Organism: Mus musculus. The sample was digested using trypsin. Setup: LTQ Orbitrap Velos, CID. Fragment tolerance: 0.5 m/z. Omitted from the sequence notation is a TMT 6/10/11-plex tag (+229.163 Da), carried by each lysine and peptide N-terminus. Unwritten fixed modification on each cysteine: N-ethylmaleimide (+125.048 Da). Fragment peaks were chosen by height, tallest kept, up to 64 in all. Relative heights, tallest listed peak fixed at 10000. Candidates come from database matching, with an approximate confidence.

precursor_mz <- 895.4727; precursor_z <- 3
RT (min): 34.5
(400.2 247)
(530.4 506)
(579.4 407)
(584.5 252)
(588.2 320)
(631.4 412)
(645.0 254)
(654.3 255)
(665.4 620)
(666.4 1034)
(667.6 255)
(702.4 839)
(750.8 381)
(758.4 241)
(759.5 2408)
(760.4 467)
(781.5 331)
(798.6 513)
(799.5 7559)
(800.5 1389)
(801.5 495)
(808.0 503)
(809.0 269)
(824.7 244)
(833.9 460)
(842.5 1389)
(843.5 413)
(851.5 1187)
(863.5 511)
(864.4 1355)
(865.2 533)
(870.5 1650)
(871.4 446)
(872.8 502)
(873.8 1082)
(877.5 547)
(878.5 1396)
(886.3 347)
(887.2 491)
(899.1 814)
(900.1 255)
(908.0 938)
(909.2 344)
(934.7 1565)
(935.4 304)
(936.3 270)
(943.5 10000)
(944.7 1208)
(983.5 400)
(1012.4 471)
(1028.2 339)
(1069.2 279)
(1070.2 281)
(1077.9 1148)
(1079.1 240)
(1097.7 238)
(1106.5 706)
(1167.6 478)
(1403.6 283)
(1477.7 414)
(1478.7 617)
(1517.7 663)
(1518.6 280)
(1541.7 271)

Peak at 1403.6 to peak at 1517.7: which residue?
They sit 114.1 apart, and that matches asparagine (N) (residue mass 114.0).

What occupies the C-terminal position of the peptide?
K, lysine.

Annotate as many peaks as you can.
y3 +GPK = 530.4; y4 +T = 631.4; y6 +PA = 799.5; y7 +A = 870.5; y10 +PSL = 1167.6; y10++ = 584.5; b4 = 654.3; b7 +END = 1012.4; b8++ +Y = 588.2; b10 +ID = 1403.6; b11 +N = 1517.7; b11++ = 759.5; b12++ +P = 808.0; b13++ +S = 851.5; b14++ +L = 908.0; b15++ +A = 943.5; b18++ +PAT = 1077.9; b19++ +G = 1106.5; y6-H2O = 781.5; b13-H2O++ = 842.5; b14-H2O++ = 899.1; b15-H2O++ = 934.7; y5 or b10++ = 702.4; y6 isotope = 800.5; y7 isotope = 871.4; b11 isotope = 1518.6

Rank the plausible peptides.
1) TSHVENDYIDNPSLAPATGPK: 0.99

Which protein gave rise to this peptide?
Protein sprouty homolog 4 (Spry4, Q9WTP2), residues 46 to 66.